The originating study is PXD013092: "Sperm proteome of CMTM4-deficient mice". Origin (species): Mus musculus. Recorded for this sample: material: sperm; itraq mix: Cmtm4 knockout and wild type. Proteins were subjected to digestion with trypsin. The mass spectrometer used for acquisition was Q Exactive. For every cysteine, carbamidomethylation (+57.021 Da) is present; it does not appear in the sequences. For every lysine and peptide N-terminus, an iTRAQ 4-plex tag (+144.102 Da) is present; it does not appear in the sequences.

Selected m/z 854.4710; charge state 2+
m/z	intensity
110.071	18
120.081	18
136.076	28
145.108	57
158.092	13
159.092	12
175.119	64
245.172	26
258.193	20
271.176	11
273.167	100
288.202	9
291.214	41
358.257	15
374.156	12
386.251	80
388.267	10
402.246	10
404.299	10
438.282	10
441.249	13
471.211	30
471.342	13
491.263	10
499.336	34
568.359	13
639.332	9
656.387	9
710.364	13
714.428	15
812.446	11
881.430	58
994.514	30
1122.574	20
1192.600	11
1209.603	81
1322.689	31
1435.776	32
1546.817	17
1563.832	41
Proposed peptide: QLISQIGNAMGYIR
Conf.: 0.99
Modifications: only the fixed ones | Elemental formula: C72[13C]3H126N21[15N]O21S | Precursor error: +0.9 ppm | Matched intensity: 72% | Backbone bonds with an ion: 10 of 13 | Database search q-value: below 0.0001 | Protein match: WASH complex subunit 4 (Washc4, Q3UMB9) | Precursor neutral mass: 1706.927 Da
Annotated peaks:
273.167 → b1
1209.603 → y11
386.251 → b2
175.119 → y1
881.430 → y8
145.108 → cleaved tag
499.336 → b3
1435.776 → y13
1322.689 → y12
994.514 → y9
136.076 → imm. Y
245.172 → a1
1122.574 → y10
714.428 → b5
358.257 → a2
568.359 → b4-H2O
710.364 → y6
158.092 → y1-NH3
471.342 → a3
271.176 → y2-NH3
491.263 → y4-NH3
288.202 → y2
639.332 → y5